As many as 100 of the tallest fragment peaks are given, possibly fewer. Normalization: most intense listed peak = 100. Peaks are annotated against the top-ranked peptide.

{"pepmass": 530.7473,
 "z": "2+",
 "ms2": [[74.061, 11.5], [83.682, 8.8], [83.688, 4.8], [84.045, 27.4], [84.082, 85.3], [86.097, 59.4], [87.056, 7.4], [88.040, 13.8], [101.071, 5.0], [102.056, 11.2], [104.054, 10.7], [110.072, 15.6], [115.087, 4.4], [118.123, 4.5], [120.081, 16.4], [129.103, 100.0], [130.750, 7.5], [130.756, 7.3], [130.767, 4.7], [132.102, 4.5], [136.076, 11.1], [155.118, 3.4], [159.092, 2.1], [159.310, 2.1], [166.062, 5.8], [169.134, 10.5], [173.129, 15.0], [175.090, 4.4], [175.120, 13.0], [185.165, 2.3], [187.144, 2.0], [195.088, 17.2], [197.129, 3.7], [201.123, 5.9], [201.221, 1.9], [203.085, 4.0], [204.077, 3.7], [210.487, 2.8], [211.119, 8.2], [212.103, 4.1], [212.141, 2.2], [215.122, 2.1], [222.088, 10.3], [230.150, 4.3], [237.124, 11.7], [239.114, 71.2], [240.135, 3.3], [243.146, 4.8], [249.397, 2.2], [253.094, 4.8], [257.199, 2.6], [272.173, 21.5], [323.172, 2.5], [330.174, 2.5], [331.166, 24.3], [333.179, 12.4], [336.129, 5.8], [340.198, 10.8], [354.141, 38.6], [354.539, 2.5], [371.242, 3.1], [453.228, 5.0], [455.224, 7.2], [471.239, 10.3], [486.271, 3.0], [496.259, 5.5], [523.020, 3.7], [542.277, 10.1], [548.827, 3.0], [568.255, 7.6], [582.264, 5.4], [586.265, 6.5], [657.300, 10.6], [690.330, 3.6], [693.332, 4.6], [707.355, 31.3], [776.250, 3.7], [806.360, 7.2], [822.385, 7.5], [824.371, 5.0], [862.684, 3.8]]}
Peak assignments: 237.124 y2 +AF; 496.259 y4 +KM; 707.355 y6 +PN; 822.385 y7 +D; 239.114 b2 +TH; 354.141 b3 +D; 693.332 b6 +PNK; 824.371 b7 +M; 690.330 y6-NH3; 336.129 b3-H2O; 806.360 b7-H2O; 74.061 a1; 211.119 a2; 340.198 PNK internal; 455.224 DPNK internal; 471.239 PNKM internal; 542.277 PNKMA internal; 84.082 Imm-K-NH3; 87.056 Imm-N; 88.040 Imm-D; 104.054 Imm-M; 110.072 Imm-H; 120.081 Imm-F
Call: THDPNKMAF
Match probability: 99%
Chemical formula: C46H69N13O14S
Calculated monoisotopic mass: 1059.4808 Da
Precursor mass error: -0.7 ppm
Intensity explained: 43%
Cleavages seen: 5 of 8
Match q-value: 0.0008
Protein match: Zinc finger protein PLAGL1 (PLAGL1, Q9UM63)
Residues: 83-91
Organism: Homo sapiens
Order not fixed by the main ion series: T1-H2, P4-N5, A8-F9

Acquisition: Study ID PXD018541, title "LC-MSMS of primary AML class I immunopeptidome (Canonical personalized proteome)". The biological source of the sample is Homo sapiens. Recorded for this sample: material: leukemic blasts; clinical group: acute myeloid leukemia; extract: MHC class I peptides. Protease: none. The mass spectrometer used for acquisition was Q Exactive HF.